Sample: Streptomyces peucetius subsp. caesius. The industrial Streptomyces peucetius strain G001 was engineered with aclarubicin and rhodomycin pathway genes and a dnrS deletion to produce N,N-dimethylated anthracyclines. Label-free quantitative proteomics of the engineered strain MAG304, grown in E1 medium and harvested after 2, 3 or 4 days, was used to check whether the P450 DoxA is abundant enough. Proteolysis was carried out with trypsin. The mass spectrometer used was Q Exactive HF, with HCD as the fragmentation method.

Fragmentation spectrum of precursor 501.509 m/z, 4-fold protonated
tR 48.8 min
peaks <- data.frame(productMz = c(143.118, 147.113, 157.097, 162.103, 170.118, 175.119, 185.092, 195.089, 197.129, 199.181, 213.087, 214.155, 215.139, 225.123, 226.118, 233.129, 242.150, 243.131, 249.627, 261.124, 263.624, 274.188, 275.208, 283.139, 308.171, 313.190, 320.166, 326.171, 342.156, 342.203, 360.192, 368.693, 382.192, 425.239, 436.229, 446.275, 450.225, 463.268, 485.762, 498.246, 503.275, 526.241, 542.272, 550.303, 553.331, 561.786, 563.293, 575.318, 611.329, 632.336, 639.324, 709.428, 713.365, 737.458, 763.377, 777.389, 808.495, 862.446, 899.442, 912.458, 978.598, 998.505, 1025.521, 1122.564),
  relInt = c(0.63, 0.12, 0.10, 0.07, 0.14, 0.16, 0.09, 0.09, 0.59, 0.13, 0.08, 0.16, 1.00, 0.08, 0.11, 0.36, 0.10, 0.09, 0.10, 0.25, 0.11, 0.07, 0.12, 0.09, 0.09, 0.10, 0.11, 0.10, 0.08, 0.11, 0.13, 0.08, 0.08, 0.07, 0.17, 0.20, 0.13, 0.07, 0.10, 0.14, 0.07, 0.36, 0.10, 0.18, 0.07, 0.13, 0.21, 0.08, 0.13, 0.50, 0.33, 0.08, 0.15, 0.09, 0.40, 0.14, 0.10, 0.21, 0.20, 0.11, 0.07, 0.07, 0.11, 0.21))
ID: EIPSFGHLPYVMGEGNKK
How sure: confident
Modifications: none | Chemical formula: C91H139N23O26S | Calculated monoisotopic mass: 2001.9982 Da | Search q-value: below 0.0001 | Organism: Streptomyces peucetius | Precursor neutral mass: 2002.007 Da | Residues the ladder does not order: E1-I2, P3-L8, P9-Y10, G15-N16
Fragment ions: {"147.11": "y1", "275.21": "y2", "446.28": "y4", "575.32": "y5", "632.34": "y6", "763.38": "y7", "382.19": "y7^2", "862.45": "y8", "1122.56": "y10", "561.79": "y10^2", "243.13": "b2", "225.12": "b2-18", "215.14": "a2", "308.17": "internal GHL", "342.16": "internal FGH", "360.19": "internal PYV", "526.24": "internal PSFGH", "639.32": "internal PSFGHL"}